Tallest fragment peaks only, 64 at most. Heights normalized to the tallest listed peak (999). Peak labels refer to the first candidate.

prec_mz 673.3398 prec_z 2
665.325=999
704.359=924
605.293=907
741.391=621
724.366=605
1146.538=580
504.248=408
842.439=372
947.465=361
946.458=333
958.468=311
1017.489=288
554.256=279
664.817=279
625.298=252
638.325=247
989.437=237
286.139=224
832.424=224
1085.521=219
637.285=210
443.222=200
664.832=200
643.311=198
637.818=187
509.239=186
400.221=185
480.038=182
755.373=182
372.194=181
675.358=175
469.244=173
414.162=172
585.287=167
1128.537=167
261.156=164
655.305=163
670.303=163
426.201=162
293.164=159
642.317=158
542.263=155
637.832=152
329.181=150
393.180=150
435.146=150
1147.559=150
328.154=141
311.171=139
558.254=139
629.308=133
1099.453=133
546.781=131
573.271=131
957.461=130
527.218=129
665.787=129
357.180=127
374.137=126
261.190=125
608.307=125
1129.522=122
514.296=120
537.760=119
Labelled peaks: 261.156 = y2, 311.171 = b3-H2O, 329.181 = b3, 372.194 = y3-NH3, 400.221 = b4, 443.222 = KEAN internal, 504.248 = y4, 605.293 = y5, 625.298 = b6-NH3, 629.308 = y11-NH3(2+), 637.818 = y11(2+), 638.325 = y11(2+) M+1, 642.317 = b6, 664.832 = p-NH3(2+), 704.359 = y6, 724.366 = b7-NH3, 741.391 = b7, 832.424 = y7, 842.439 = b8, 946.458 = y8, 947.465 = y8 M+1, 957.461 = b9, 1017.489 = y9, 1085.521 = b10, 1128.537 = y10-H2O, 1129.522 = y10-NH3, 1146.538 = y10
Peptide call: AKEANQVTDQNK
Probability correct: 0.99
Calculated monoisotopic mass: 1344.6634 Da; Error: +1.3 ppm; Matched intensity: 55%; Cleavages seen: 10 of 11; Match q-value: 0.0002

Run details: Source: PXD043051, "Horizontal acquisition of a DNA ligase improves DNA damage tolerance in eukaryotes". Material from Adineta vaga was analysed. Sample conditions: material: whole animal soluble protein extract. For digestion, trypsin was used. Acquired on timsTOF Pro.